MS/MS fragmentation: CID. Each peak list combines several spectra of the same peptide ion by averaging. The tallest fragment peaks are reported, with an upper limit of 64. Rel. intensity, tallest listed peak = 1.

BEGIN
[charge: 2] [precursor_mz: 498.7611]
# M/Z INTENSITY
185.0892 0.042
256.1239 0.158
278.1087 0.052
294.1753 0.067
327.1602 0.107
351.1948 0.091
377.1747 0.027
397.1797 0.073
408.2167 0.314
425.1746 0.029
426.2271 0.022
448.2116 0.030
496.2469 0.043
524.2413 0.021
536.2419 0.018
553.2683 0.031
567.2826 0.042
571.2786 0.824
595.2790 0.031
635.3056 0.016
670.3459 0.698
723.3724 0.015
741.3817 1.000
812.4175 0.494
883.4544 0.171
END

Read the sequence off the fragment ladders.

The neutral mass is 995.508 Da for the 2+ precursor at m/z 498.7611.

y series | from C-terminus | start H2O + H+ (19.018):
y2 294.1753: +275.1575 = a gap that could be F + K
y3 351.1948: +57.0195 = G
y4 408.2167: +57.0219 = G
y5 571.2786: +163.0619 = Y
y6 670.3459: +99.0673 = V
y7 741.3817: +71.0358 = A
y8 812.4175: +71.0358 = A
y9 883.4544: +71.0369 = A
End of the y ladder to MH+: 113.06 = A with the terminal +42.01

We read the b series from the N-terminus, starting from a proton (1.007):
b2 185.0892: +184.0819 = a gap that could be P + S
b3 256.1239: +71.0347 = A
b4 327.1602: +71.0363 = A
b5 426.2271: +99.0669 = V

The steps fix (+42.01)-AAAAVYGG{275.1575}, where a mass stands for residues that they leave open.

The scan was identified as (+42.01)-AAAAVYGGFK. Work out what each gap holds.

275.1575 Da is FK, whose residues add up to 275.163.
The whole peptide comes to 995.508 Da, against 995.508 measured.

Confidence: 99%
Peak annotations: y2 at 294.1753, y3 at 351.1948, y4 at 408.2167, y5 at 571.2786, y6 at 670.3459, y7 at 741.3817, y8 at 812.4175, y9 at 883.4544, b2 at 185.0892, b3 at 256.1239, b4 at 327.1602, b5 at 426.2271, int. YGG at 278.1087, int. VYGG at 377.1747, int. YGGF at 425.1746